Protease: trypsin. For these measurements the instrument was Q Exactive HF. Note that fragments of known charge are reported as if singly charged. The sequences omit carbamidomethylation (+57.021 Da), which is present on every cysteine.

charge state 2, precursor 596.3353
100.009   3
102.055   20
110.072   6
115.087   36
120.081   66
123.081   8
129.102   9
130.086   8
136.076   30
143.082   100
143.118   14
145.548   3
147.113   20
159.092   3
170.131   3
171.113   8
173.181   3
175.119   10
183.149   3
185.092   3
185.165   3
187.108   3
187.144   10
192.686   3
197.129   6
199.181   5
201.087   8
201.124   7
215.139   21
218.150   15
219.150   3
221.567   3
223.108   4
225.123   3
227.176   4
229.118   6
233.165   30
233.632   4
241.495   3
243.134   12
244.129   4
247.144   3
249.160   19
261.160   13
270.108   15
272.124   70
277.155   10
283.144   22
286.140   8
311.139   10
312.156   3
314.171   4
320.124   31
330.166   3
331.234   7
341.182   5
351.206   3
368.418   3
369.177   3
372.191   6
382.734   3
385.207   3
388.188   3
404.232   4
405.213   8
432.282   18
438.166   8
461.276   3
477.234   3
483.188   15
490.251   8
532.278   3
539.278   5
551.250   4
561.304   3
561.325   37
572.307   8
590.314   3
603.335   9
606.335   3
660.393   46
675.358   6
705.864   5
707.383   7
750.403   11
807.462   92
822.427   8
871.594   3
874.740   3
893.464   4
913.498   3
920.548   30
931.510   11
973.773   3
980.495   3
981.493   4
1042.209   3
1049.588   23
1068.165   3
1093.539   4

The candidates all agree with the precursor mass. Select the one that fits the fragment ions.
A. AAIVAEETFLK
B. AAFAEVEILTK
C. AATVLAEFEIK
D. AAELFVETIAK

AAELFVETIAK, listed as D.

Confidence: very strong, 99%
Peak annotations: 143.082 (b2); 807.462 (y7); 272.124 (b3); 120.081 (Imm-F); 660.393 (y6); 561.325 (y5); 115.087 (a2); 233.165 (int(LF-CO)); 920.548 (y8); 1049.588 (y9); 215.139 (int(TI)); 102.055 (Imm-E); 147.113 (y1); 432.282 (y4); 218.150 (y2); 261.160 (int(LF)); 243.134 (int(EL)); 187.144 (int(TI-CO)); 129.102 (y1-H2O); 130.086 (y1-NH3); 201.087 (int(AE)); 331.234 (y3); 201.124 (y2-NH3); 229.118 (int(VE)); 197.129 (int(TI-H2O)); 314.171 (int(AEL)); 404.232 (y7²⁺); 244.129 (a3); 312.156 (int(VET-H2O)); 532.278 (b5); 477.234 (int(FVET)); 330.166 (int(VET)); 247.144 (int(FV)); 385.207 (b4); 225.123 (int(EL-H2O)); 219.150 (int(FV-CO))